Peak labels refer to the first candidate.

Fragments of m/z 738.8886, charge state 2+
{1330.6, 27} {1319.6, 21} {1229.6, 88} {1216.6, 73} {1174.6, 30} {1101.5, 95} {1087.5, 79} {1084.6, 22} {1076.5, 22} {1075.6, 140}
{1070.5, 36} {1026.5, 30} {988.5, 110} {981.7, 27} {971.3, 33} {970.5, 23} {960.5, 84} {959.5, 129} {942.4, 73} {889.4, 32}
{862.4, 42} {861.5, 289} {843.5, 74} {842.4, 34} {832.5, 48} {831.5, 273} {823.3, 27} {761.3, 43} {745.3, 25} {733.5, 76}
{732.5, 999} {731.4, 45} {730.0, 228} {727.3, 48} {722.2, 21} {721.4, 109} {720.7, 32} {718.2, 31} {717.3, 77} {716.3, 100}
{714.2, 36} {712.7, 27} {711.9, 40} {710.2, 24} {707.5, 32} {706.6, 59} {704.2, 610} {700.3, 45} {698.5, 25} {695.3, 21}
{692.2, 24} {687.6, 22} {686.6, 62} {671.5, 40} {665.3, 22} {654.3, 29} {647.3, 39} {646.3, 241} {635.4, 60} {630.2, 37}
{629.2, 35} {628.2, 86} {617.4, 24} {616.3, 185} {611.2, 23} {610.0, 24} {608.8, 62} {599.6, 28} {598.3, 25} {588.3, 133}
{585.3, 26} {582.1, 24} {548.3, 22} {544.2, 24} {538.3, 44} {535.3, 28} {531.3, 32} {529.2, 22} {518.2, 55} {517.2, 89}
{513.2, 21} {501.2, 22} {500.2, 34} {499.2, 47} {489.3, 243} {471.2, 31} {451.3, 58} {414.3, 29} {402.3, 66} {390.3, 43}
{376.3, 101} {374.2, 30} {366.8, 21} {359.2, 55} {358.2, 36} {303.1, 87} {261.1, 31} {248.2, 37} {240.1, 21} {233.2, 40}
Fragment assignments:
y1: 451.3
y2: 538.3
y3: 635.4
y4: 732.5
y5: 861.5
y6: 960.5
y7: 1075.6
y8: 1174.6
b3: 303.1
b4: 402.3
b5: 517.2
b6: 616.3
b7: 745.3
b8: 842.4
b10: 1026.5
y5-H2O: 843.5
b5-H2O: 499.2
b6-H2O: 598.3
b7-H2O: 727.3
a4: 374.2
y8^2 or a6: 588.3
prec-H2O^2: 730.0
y4+i: 733.5
y5+i: 862.4
y7+i: 1076.5
First choice: C[Carbamidomethyl]AAVDVEPPSK[TMTpro] [very high]
Mass error: +0.8 ppm; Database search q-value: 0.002; Taxon: Homo sapiens; Measured neutral mass: 1475.763 Da; Order taken from the database: C1-A3

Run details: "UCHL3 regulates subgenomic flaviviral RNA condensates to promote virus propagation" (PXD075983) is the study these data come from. Organism(s): Homo sapiens. Conditions of this sample: strain: HEK293; material: streptavidin pulldown of cell lysate; extract: biotinylated proteins (BASU proximity labelling, streptavidin enrichment); mixed conditions: ZIKV sfRNA-BoxB or control RNA motif, Zika virus or mock infection. Proteins were cut into peptides with trypsin. Measured on Q Exactive HF (CID). Fragments were measured at unit resolution, so match them within 0.5 m/z.